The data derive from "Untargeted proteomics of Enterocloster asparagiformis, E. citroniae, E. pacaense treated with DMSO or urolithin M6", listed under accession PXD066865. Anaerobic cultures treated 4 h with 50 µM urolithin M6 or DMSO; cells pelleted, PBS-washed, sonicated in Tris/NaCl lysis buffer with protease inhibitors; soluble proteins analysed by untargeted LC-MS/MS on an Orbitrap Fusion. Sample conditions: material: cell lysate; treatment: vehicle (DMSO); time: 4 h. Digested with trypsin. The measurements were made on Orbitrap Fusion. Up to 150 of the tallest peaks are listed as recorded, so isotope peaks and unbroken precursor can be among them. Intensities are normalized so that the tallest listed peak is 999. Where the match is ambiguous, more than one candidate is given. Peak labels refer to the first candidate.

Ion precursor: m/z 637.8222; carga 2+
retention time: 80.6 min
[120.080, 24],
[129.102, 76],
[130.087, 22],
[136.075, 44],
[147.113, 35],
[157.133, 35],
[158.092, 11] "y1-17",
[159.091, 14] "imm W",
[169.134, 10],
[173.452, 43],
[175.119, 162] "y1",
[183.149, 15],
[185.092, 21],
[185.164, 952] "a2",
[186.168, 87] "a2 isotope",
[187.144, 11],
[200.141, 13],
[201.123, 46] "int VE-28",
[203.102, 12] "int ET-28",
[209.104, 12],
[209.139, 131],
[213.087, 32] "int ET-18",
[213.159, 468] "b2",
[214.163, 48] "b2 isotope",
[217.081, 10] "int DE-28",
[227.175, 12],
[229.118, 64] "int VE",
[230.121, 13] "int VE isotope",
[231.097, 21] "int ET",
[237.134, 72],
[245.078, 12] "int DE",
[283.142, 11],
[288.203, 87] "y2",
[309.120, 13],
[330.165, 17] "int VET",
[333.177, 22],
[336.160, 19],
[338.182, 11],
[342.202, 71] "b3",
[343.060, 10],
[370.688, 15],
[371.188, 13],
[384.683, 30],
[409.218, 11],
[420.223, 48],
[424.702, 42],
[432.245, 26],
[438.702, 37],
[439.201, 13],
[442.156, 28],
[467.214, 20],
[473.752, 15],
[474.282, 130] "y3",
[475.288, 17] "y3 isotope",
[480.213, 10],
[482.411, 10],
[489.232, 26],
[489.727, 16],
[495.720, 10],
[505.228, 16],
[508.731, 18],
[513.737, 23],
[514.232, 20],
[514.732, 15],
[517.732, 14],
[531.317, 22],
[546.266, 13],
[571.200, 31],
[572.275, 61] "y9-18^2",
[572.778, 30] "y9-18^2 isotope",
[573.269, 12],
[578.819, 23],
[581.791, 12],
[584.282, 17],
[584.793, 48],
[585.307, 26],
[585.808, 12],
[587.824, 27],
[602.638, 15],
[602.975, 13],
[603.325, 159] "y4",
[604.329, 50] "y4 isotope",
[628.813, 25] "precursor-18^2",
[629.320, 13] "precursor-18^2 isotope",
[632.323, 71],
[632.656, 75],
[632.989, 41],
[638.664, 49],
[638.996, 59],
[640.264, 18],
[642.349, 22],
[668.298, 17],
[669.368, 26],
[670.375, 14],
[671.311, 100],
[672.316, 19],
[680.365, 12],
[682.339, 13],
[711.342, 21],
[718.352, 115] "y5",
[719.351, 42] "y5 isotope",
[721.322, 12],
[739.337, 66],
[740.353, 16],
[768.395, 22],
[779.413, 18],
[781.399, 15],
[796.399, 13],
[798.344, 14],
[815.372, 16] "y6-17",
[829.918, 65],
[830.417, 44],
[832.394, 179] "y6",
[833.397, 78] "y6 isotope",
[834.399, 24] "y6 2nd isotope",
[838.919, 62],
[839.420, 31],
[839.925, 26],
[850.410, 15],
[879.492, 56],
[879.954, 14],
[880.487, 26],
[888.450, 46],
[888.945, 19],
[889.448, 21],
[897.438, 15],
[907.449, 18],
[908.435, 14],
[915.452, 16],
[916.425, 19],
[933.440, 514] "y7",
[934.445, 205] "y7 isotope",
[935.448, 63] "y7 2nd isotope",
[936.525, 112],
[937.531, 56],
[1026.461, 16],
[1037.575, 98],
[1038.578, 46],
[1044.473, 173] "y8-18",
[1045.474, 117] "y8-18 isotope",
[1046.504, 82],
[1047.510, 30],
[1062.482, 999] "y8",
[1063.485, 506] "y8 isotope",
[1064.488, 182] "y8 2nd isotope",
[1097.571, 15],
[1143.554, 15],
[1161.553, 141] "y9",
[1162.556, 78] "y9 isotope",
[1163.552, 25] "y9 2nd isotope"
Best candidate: IVETNDEWIR
P(correct): 0.99
Modifications: none | Chemical formula: C56H87N15O19 | Error: -0.3 ppm | Observed mass: 1273.630 Da